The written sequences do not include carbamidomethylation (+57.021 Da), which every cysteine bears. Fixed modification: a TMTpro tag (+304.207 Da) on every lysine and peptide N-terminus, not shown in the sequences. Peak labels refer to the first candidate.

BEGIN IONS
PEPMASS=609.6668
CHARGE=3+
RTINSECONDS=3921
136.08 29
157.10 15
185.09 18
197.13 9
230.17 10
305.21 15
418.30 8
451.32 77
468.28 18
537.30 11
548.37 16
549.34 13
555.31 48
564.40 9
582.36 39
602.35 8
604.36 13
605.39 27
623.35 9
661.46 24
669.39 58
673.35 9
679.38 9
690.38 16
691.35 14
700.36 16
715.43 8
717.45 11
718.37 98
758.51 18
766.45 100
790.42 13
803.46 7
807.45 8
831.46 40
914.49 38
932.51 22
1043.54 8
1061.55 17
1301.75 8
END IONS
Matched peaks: 451.32 (y1), 582.36 (y2), 669.39 (y3), 766.45 (y4), 468.28 (b1), 555.31 (b2), 718.37 (b3), 831.46 (b4), 932.51 (b5), 1061.55 (b6), 537.30 (b2-18), 700.36 (b3-18), 914.49 (b5-18), 1043.54 (b6-18), 690.38 (a3), 803.46 (a4), 157.10 (int. PS-28), 185.09 (int. PS), 136.08 (imm. Y), 305.21 (cleaved tag)
Sequence: YSYLTEPSMK 0.99
Calculated mass: 1825.9781 Da
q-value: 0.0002

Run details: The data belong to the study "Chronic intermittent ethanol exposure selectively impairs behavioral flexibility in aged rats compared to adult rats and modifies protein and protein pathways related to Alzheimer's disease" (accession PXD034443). Source species: Rattus norvegicus. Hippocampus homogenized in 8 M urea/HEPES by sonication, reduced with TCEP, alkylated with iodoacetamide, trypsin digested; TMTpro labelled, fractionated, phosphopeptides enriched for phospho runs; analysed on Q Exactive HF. Sample conditions: material: hippocampus; time: aged (70 weeks old at start); tmt mix: ethanol gavage and water gavage rats; fraction: 8. The protease here was trypsin. For these measurements the instrument was Q Exactive HF.